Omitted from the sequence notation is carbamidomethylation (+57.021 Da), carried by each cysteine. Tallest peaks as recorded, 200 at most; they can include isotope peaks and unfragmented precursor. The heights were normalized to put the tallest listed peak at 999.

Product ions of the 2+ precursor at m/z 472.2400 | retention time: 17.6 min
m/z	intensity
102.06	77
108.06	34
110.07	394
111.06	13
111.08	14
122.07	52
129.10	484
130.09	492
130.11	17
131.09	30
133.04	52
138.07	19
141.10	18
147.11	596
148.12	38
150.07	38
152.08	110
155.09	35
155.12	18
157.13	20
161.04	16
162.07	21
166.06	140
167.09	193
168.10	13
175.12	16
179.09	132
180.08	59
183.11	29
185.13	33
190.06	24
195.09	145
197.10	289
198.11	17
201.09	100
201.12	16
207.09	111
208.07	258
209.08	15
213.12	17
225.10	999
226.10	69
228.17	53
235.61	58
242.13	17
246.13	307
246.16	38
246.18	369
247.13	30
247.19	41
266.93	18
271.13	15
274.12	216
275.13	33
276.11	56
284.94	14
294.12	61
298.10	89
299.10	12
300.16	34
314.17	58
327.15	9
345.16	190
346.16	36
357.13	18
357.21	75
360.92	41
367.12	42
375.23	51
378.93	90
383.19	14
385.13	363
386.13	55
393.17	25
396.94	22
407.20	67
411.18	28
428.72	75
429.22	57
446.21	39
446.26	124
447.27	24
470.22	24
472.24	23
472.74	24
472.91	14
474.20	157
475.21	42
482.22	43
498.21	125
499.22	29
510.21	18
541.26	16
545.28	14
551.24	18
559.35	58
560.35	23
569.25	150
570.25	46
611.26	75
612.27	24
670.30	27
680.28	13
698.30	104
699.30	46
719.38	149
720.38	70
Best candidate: SHCIAEVK
Conf.: 99%
PTMs: only the fixed ones; Mass error: +6.5 ppm; Explained intensity: 77%; Bonds covered: 7 of 7; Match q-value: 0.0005; Protein's organism: Equus caballus; Precursor neutral mass: 942.465 Da; Residues the ladder does not order: none
Identified fragments:
mz,ion
102.06,imm. E
110.07,imm. H
111.08,imm. H isotope
129.10,y1-H2O
130.09,y1-NH3
130.11,y1-H2O isotope
131.09,y1-NH3 isotope
133.04,imm. C(cam)
147.11,y1
148.12,y1 isotope
157.13,int(IA-CO)
185.13,int(IA)
197.10,a2
198.11,a2 isotope
201.09,int(AE)
207.09,b2-H2O
225.10,b2
226.10,b2 isotope
228.17,y2-H2O
246.13,int(CI-CO)
246.18,y2
247.13,int(CI-CO) isotope
247.19,y2 isotope
274.12,int(CI)
275.13,int(CI) isotope
298.10,int(HC)
299.10,int(HC) isotope
300.16,int(AEV)
314.17,int(IAE)
345.16,int(CIA)
346.16,int(CIA) isotope
357.13,a3
357.21,y3-H2O
367.12,b3-H2O
375.23,y3
385.13,b3
386.13,b3 isotope
411.18,int(HCI)
428.72,y7++
429.22,y7++ isotope
446.26,y4
447.27,y4 isotope
470.22,a4
472.24,p++
472.74,p++ isotope
474.20,int(CIAE)
475.21,int(CIAE) isotope
482.22,int(HCIA)
498.21,b4
499.22,b4 isotope
541.26,a5
551.24,b5-H2O
559.35,y5
560.35,y5 isotope
569.25,b5
570.25,b5 isotope
670.30,a6
680.28,b6-H2O
698.30,b6
699.30,b6 isotope
719.38,y6
720.38,y6 isotope

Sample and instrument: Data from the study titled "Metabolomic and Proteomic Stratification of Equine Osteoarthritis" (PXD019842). Organism: Equus caballus. Recorded for this sample: material: synovial fluid; extract: native (no depletion). The peptides come from proteins digested with trypsin. The instrument used was Q Exactive.